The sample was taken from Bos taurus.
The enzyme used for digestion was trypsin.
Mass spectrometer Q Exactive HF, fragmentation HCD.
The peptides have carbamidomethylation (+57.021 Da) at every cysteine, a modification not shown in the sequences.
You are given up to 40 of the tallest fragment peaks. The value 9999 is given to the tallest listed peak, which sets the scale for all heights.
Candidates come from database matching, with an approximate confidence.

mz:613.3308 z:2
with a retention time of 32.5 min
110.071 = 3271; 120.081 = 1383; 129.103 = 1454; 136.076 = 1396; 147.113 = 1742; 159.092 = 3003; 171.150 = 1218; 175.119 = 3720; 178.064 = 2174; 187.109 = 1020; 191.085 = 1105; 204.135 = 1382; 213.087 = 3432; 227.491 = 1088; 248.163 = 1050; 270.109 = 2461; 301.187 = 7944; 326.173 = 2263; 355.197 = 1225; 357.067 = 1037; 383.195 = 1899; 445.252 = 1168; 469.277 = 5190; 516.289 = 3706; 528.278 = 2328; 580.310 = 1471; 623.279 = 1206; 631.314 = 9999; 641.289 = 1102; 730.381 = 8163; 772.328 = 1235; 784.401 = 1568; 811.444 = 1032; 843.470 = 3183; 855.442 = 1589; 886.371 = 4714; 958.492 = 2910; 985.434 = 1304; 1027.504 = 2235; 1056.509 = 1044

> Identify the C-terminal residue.
Arginine, written R.

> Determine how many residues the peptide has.
Residues: 12.

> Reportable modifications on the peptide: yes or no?
None to report.

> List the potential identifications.
- LGPDLVDAAQAR, probability 0.99

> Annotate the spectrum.
631.314	y(6)
730.381	y(7)
175.119	y(1)
516.289	y(5)
843.470	y(8)
958.492	y(9)
270.109	int(GPD)
528.278	y(10) 2+
326.173	int(PDL)
383.195	b(4)
355.197	a(4)
445.252	y(4)